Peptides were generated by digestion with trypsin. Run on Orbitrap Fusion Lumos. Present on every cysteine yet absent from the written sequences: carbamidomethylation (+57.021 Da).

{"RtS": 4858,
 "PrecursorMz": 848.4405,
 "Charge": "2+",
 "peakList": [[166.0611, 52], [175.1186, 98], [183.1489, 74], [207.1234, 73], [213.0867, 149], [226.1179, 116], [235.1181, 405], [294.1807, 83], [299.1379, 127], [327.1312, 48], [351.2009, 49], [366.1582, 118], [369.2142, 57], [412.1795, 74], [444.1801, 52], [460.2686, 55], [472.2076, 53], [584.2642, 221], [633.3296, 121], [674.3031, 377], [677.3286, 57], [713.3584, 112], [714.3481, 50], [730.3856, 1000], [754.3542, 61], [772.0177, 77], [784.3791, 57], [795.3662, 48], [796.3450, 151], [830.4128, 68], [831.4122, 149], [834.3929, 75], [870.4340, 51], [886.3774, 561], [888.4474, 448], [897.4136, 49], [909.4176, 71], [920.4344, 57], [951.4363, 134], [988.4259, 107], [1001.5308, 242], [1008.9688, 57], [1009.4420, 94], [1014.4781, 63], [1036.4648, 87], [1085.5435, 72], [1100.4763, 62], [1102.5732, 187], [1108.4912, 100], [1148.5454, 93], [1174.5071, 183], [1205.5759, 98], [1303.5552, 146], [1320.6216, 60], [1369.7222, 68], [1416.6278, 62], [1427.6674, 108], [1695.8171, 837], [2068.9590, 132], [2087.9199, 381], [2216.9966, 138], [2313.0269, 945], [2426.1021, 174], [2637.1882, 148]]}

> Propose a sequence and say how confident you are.
1) YYGPITIGTPPQNFK: 0.99

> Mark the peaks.
294.1807 y2+ +FK
633.3296 y5+ +PQN
730.3856 y6+ +P
831.4122 y7+ +T
888.4474 y8+ +G
1001.5308 y9+ +I
1102.5732 y10+ +T
1369.7222 y13+ +GPI
327.1312 b2+ +YY
713.3584 y6-NH3+
870.4340 y8-H2O+
1085.5435 y10-NH3+
677.3286 b6-H2O+
299.1379 a2+

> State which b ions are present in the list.
b2.

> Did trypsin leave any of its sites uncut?
No missed sites.